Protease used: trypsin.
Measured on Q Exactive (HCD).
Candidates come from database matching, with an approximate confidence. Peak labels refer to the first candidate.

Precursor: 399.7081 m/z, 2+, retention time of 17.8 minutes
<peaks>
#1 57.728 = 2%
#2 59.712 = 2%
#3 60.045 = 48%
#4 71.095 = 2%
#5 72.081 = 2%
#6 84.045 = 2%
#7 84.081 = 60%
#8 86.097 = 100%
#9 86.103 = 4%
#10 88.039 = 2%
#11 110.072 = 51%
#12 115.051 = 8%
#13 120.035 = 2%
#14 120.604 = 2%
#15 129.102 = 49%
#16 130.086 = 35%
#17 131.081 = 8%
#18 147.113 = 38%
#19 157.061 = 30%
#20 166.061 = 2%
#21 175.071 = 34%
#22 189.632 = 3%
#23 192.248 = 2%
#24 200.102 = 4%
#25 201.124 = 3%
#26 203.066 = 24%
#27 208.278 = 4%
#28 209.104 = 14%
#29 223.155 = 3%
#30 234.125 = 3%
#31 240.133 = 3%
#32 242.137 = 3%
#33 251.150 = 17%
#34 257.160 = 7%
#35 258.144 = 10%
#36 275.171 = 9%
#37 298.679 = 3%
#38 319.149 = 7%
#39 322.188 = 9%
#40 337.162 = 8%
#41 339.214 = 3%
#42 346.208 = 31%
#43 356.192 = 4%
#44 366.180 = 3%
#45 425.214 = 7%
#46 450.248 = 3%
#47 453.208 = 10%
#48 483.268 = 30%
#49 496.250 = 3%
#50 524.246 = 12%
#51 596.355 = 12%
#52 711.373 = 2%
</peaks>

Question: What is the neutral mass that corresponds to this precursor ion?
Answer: 797.402 Da, i.e. (m/z − 1.00728) × 2.

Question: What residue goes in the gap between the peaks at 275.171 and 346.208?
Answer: With a residue mass of 71.037, alanine (A) matches the gap of 71.037.

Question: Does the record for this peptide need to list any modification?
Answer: No, there is none to report.

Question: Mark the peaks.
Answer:
y1	147.113
y2	275.171
y3	346.208
y4	483.268
y4^2	242.137
y5	596.355
y5^2	298.679
y6	711.373
y6^2	356.192
b2	203.066
b4	453.208
b5	524.246
y1-18	129.102
y1-17	130.086
y2-18	257.160
y2-17	258.144
a1	60.045
a2	175.071
a4	425.214
a5	496.250
int AQ	200.102
int HA	209.104
int LH-28	223.155
int LH	251.150
int LHA	322.188
int HAQ	337.162
int LHAQ	450.248
imm Q-17	84.045
imm K-17	84.081
imm L/I	86.097
imm D	88.039
imm H	110.072

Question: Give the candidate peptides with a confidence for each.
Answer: SDLHAQK
Probability: 0.99

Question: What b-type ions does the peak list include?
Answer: b2, b4 and b5.

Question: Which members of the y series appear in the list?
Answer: y1, y2, y3, y4, y5 and y6.

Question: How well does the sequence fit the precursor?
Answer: By calculation the m/z is 399.7089, which means an error of -1.9 ppm.